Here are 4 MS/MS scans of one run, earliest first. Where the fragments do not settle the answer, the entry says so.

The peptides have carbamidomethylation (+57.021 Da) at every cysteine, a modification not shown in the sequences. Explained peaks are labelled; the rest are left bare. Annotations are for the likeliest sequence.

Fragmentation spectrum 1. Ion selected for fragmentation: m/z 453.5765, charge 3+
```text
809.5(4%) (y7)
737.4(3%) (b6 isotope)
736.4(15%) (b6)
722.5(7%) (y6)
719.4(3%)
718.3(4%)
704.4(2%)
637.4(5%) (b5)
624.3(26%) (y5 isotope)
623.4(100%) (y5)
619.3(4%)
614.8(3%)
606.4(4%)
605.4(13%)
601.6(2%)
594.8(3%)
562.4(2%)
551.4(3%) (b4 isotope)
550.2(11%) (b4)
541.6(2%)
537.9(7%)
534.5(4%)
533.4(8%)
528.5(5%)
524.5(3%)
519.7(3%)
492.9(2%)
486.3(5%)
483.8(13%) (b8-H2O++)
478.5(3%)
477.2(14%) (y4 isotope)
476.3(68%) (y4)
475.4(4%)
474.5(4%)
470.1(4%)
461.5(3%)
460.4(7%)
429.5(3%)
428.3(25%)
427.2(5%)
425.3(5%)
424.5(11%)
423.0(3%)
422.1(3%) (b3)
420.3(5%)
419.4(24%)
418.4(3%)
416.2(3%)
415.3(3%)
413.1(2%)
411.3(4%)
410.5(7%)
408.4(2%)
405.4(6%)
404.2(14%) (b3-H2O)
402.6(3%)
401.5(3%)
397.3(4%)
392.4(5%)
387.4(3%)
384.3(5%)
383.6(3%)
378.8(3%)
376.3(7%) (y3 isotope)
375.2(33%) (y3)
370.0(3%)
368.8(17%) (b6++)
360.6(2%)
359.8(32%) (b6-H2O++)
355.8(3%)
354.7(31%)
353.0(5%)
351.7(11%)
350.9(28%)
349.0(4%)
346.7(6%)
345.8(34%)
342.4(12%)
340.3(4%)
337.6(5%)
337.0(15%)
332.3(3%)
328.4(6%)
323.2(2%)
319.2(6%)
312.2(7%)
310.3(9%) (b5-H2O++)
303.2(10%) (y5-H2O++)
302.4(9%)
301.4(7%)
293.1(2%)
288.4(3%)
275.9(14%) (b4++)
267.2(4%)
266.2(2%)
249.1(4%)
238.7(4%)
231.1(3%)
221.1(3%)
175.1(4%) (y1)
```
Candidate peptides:
1) (+27.99)-QKHQSVFTVTR, probability 0.55
2) QK(+27.99)HQSVFTVTR, probability 0.30
Positional isomers that this scan does not fully resolve.

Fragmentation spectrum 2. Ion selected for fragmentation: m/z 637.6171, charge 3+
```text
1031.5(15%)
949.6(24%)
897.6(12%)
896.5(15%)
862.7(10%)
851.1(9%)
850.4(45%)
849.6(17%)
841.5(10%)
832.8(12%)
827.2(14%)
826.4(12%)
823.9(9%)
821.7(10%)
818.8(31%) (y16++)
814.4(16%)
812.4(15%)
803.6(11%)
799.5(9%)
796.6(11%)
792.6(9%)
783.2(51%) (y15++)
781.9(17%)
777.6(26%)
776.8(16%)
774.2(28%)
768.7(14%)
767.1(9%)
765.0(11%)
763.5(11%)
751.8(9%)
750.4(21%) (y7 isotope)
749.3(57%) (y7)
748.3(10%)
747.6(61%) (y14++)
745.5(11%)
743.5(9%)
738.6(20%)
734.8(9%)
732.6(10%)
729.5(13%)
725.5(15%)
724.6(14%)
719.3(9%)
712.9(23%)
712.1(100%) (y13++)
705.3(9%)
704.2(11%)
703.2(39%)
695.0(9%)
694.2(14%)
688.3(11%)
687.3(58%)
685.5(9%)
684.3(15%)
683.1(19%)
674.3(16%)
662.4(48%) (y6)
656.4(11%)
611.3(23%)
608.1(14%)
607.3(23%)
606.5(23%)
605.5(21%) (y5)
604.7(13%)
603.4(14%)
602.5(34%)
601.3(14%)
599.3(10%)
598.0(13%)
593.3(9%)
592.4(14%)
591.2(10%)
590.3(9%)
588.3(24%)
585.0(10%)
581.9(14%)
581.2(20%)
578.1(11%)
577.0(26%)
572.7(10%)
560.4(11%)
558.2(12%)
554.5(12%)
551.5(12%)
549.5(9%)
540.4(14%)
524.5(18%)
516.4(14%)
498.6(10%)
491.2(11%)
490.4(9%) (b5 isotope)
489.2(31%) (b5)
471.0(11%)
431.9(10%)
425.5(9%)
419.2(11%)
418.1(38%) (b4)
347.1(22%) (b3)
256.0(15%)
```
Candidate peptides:
1) (+27.99)-SCAAAGTECLISGWGNTK, probability 0.70
2) S(+27.99)CAAAGTECLISGWGNTK, probability 0.15
Positional isomers that this scan does not fully resolve.

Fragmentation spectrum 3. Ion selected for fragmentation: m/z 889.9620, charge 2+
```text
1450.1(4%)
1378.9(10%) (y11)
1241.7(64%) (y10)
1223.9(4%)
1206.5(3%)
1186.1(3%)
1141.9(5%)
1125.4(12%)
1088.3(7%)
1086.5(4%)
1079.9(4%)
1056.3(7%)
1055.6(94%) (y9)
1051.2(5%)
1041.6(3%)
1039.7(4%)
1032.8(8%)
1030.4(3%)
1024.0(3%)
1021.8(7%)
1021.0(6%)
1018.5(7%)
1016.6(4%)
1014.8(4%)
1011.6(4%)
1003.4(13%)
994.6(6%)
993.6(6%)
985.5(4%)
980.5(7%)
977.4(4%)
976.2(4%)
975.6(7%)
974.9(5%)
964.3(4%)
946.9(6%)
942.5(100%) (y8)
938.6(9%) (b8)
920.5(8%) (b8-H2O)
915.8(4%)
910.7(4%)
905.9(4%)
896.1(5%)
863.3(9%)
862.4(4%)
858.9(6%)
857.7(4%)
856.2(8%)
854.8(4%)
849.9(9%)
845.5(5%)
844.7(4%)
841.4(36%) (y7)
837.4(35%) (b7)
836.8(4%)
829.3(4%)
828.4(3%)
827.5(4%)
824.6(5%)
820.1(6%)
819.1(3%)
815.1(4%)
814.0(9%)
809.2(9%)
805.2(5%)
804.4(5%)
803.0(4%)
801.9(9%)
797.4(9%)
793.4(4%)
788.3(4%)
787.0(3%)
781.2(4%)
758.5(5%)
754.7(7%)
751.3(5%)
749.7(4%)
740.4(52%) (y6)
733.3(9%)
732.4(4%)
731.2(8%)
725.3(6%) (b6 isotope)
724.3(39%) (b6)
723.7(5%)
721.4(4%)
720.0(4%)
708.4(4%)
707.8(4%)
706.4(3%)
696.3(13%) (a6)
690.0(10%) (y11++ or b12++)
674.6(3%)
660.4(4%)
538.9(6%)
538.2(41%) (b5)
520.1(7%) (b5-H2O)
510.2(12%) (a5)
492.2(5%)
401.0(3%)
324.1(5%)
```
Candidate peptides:
1) (+27.99)-TAEAHWITTPNQLLR, probability 0.65
2) T(+27.99)AEAHWITTPNQLLR, probability 0.20
Positional isomers that this scan does not fully resolve.

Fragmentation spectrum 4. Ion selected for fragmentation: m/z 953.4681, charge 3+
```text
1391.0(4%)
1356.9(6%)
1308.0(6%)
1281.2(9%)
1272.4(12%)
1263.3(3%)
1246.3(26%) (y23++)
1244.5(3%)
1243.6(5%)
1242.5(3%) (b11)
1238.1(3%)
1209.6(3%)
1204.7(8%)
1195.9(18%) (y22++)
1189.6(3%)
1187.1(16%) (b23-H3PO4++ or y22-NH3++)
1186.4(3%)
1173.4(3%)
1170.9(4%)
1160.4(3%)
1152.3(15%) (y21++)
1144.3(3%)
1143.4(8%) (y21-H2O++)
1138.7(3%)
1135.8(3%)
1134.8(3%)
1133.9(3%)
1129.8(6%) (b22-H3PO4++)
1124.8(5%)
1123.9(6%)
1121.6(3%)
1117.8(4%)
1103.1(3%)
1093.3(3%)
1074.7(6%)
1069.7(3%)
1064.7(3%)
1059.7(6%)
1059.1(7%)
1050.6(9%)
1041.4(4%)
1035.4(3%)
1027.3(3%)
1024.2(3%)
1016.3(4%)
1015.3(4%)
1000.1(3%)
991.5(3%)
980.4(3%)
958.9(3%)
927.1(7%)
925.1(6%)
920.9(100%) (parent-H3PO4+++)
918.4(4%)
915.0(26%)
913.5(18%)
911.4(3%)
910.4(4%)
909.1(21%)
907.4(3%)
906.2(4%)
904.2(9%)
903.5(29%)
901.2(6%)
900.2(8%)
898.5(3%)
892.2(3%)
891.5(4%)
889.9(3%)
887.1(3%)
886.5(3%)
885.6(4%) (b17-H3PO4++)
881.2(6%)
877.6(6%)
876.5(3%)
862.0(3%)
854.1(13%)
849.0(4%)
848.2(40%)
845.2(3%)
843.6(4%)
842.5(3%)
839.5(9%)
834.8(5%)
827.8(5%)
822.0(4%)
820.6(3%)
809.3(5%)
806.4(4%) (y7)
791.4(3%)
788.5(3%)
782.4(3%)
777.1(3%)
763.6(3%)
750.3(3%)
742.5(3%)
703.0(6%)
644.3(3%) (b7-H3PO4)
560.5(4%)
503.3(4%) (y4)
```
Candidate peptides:
1) S(+79.97)LSTSGESLYHVLGLDKNATSDDIKK, probability 0.70
2) SLS(+79.97)TSGESLYHVLGLDKNATSDDIKK, probability 0.20
Positional isomers that this scan does not fully resolve.

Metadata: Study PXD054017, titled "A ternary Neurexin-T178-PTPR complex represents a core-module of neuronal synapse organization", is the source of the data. Species in the dataset: Mus musculus and Rattus norvegicus. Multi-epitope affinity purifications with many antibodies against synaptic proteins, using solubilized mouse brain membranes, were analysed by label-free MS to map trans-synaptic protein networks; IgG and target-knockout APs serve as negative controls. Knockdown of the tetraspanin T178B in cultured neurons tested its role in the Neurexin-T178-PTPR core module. Sample details: material: brain membrane fraction; treatment: affinity purification with anti-GBRA1; method: Orbitrap Elite, CID top10. Protease used: trypsin. The method of fragmentation was CID. The fragment scans are low resolution (about ±0.5 m/z).